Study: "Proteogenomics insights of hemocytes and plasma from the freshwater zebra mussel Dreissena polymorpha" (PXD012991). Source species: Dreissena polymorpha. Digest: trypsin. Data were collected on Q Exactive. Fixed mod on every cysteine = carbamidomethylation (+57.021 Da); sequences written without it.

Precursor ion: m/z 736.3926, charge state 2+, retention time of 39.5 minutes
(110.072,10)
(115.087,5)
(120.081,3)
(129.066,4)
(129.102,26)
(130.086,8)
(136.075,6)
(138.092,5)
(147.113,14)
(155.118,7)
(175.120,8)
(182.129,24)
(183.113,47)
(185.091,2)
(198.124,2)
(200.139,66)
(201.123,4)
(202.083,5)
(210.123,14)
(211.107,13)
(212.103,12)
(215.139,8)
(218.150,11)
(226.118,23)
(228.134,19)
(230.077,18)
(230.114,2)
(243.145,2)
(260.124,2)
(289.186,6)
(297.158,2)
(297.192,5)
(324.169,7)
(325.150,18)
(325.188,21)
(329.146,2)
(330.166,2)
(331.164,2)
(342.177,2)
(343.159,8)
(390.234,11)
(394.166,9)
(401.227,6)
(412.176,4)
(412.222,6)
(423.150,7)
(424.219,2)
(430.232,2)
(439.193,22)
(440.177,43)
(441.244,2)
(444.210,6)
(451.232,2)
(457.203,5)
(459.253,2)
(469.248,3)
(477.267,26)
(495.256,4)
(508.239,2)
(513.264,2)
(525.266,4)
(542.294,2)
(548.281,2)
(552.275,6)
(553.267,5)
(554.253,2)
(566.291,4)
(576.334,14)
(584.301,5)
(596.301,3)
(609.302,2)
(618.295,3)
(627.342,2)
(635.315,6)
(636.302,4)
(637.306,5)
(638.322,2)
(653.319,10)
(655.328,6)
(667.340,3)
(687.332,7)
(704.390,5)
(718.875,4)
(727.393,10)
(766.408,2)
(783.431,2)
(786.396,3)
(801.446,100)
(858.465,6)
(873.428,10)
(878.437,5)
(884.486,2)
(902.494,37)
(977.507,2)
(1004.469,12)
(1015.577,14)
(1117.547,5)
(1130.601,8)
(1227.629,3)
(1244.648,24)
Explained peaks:
129.10: y1-H2O
130.09: y1-NH3
147.11: y1
198.12: internal PQ-CO
200.14: a2
201.12: y2-NH3
202.08: internal ND-CO
210.12: b2-H2O
211.11: b2-NH3
215.14: internal LT
218.15: y2
226.12: internal PQ
228.13: b2
230.08: internal ND
260.12: internal STA
289.19: y3
324.17: b3-H2O
325.15: b3-NH3
325.19: internal PQV
329.15: internal VND
330.17: internal DLT
331.16: internal STAA
342.18: b3
343.16: internal NDL
390.23: y4
401.23: y8++
412.22: internal PQVS
439.19: b4-H2O
440.18: b4-NH3
444.21: internal NDLT
457.20: b4
459.25: y5-H2O
477.27: y5
513.26: internal PQVST
552.28: b5-H2O
553.27: b5-NH3
576.33: y6
584.30: internal PQVSTA
653.32: b6-H2O
704.39: y7
783.43: y8-H2O
801.45: y8
878.44: b8-H2O
884.49: y9-H2O
902.49: y9
977.51: b9-H2O
1015.58: y10
1130.60: y11
1227.63: y12-NH3
1244.65: y12
Interpretation: QVNDLTPQVSTAAK
Assignment confidence: 99%
Modified residues: none
Monoisotopic mass: 1470.7678 Da
Precursor mass error: +1.9 ppm
Share of listed intensity explained: 70%
Bond coverage: 12 of 13
Protein's organism: Dreissena polymorpha
Observed mass: 1470.771 Da